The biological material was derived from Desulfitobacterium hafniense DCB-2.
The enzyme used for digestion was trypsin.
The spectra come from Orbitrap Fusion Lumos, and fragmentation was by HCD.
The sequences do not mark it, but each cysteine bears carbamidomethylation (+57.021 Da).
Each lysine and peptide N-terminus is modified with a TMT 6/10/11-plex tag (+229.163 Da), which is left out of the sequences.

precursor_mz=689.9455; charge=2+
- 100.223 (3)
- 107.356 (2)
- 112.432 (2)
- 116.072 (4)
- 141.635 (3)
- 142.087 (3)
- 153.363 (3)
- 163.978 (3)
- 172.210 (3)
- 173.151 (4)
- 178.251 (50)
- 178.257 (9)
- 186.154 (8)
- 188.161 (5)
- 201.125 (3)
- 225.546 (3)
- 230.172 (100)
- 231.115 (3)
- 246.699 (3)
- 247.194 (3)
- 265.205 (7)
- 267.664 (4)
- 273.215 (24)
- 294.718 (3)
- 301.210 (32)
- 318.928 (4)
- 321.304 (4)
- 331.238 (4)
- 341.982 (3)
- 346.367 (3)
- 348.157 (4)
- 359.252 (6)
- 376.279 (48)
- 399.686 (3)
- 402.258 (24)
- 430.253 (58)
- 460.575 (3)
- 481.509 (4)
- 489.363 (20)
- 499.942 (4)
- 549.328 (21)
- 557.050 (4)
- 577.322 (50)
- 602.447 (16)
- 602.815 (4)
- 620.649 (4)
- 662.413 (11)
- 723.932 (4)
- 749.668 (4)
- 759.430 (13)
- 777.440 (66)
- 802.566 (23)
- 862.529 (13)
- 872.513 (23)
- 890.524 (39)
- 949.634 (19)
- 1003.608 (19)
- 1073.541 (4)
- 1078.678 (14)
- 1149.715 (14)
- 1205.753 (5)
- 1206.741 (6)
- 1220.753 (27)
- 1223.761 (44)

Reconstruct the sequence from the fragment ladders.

With m/z 689.9455 and charge 2+, the precursor has a neutral mass of 1377.876 Da.

The y ions, taken from the C-terminus, build up from water plus a proton (19.018):
y1 376.279: +357.261 = K(+229.16)
y2 489.363: +113.084 = L/I
y3 602.447: +113.084 = L/I
y5 802.566: +200.119 = a gap consistent with L/I + S, or T + V
y6 949.634: +147.068 = F
y7 1078.678: +129.044 = E
What remains between the final y ion and the whole peptide (MH+)? 300.21 = A with the terminal +229.16

From the N-terminus, the b series, with one proton (1.007) as its origin:
b1 301.210: +300.203 = A with the terminal +229.16
b2 430.253: +129.043 = E
b3 577.322: +147.069 = F
b5 777.440: +200.118 = a gap consistent with L/I + S, or T + V
b6 890.524: +113.084 = L/I
b7 1003.608: +113.084 = L/I
Step from the final b ion to the whole peptide (MH+ - H2O): 357.27 = K(+229.16)

The steps fix AEF<gap 200.118>LLK, where a mass stands for residues that they leave open. L stands for leucine or isoleucine, which have the same mass.

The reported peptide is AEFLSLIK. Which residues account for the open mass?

LS weighs 200.116, for the gap of 200.118.
The peptide's calculated mass is 1377.864 Da.

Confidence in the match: firm, 99%
Assigned peaks:
201.13	int LS
230.17	whole tag
273.22	a1
301.21	b1
359.25	y1-NH3
376.28	y1
402.26	a2
430.25	b2
489.36	y2
549.33	a3
577.32	b3
602.45	y3
759.43	b5-H2O
777.44	b5
802.57	y5
862.53	a6
872.51	b6-H2O
890.52	b6
949.63	y6
1003.61	b7
1078.68	y7